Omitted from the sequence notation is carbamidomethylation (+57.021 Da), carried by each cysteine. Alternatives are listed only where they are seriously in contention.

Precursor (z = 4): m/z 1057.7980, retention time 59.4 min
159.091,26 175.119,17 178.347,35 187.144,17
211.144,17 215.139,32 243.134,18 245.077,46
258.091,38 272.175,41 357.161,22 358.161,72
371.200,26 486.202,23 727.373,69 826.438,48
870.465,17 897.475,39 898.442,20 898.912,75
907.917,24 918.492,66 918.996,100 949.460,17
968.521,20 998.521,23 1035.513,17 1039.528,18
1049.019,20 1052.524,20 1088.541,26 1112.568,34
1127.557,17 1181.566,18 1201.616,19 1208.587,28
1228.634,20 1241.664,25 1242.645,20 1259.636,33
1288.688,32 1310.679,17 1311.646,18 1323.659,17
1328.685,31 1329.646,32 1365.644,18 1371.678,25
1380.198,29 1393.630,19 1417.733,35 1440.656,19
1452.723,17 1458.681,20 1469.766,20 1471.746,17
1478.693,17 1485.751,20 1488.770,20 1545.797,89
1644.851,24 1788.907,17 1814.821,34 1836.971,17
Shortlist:
1. EDLIASLTVNDKGDLLNASYYHIVNPLFNTAVGAEVSHK: 0.90
Chemical formula: C189H295N49O61; Theoretical neutral mass: 4227.1488 Da; Precursor mass error: +3.3 ppm; Intensity explained: 31%; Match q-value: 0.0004; Observed mass: 4227.163 Da; Order not fixed by the main ion series: E1-D2, I4-D14, L15-N25, P26-L27, G33-V36, S37-K39
Assignments: {"y3": 371.200, "y7": 727.373, "y8": 826.438, "y9": 897.475, "y10": 998.521, "y11": 1112.568, "y12": 1259.636, "y14": 1469.766, "y37^3": 1328.685, "b2": 245.077, "b3": 358.161, "b14": 1471.746, "b25^2": 1380.198, "b28^3": 1039.528, "y14-NH3": 1452.723, "b22-NH3^2": 1208.587, "b25-NH3^2": 1371.678}

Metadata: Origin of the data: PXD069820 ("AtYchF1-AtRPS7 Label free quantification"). The sample comes from Arabidopsis thaliana. Sample conditions: material: whole seedlings; time: 11 days old. The proteins had been digested by trypsin. Instrument used: Orbitrap Fusion Lumos. Fragmentation used: HCD.